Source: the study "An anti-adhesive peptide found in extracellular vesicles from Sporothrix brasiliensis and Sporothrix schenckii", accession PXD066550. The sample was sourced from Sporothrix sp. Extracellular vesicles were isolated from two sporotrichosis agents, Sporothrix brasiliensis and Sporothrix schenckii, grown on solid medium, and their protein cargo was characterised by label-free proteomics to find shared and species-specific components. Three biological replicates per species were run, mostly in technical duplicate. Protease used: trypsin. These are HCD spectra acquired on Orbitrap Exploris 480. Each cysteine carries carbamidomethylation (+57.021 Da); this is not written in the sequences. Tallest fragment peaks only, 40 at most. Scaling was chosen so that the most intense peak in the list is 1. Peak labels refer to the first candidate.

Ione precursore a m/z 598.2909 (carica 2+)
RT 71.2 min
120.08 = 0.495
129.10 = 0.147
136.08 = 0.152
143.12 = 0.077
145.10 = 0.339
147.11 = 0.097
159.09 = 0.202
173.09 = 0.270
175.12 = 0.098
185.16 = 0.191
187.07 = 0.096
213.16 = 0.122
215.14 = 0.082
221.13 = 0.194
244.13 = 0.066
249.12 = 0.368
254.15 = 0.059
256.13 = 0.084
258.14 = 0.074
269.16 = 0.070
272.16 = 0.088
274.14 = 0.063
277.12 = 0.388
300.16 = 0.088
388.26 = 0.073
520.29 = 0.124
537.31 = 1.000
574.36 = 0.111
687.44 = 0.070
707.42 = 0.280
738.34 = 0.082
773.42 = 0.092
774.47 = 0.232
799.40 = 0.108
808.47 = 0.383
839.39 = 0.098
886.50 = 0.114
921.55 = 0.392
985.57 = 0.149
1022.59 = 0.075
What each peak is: y_1 +R = 175.12; y_6 = 738.34; y_7 +T = 839.39; a_2 = 143.12; immonium F = 120.08; immonium W = 159.09
Ranked matches:
#1 GLWTSEFEAR: 0.90
PTMs: none | Share of listed intensity explained: 14% | Bonds covered: 3 of 9 | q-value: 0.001 | Protein match: hydroxymethylbilane synthase (HEM3, A0ABP0DH96) | Location: 62-71 | Order not shown by the fragments: G1-W3, S5-A9
Looks chimeric with: TATFSISVLQK/2 at m/z 597.84, with y_1 = 147.11; b_2 = 173.09; b_3 = 274.14; y_3 = 388.26; y_5 = 574.36; y_6 = 687.44; y_7 = 774.47; y_9 = 1022.59